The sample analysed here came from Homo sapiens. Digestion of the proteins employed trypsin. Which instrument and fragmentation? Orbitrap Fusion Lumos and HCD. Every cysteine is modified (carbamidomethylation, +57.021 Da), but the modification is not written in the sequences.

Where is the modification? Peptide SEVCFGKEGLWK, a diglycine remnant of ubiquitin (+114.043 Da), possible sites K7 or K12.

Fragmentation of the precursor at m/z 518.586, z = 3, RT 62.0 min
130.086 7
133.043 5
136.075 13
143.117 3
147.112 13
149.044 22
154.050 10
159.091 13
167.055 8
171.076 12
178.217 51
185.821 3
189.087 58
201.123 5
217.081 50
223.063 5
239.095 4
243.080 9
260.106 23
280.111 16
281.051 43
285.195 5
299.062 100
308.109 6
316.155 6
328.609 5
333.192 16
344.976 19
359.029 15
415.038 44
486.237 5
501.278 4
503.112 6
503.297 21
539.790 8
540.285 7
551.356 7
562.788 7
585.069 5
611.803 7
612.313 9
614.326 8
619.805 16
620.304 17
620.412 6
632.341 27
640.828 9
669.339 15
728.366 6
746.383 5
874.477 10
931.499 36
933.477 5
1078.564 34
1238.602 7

Localization to K7 is in line with y(2) at 333.192, y(4) at 503.297 and y(5) at 632.341; localization to K12 is not. The site is K7, that is, SEVCFGK(gg)EGLWK.

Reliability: 99%
Ion assignments:
  189.087 a(2)
  217.081 b(2)
  931.499 y(7)
  1078.564 y(8)
  632.341 y(5)
  503.297 y(4)
  620.304 y(9)++ isotope
  619.805 y(9)++
  333.192 y(2)
  669.339 y(10)++
  147.112 y(1)
  159.091 Imm-W
  874.477 y(6)
  614.326 y(5)-H2O
  539.790 y(8)++
  1238.602 y(9)
  130.086 y(1)-NH3
  316.155 b(3)
  486.237 int(EGLW)
  133.043 Imm-C(cam)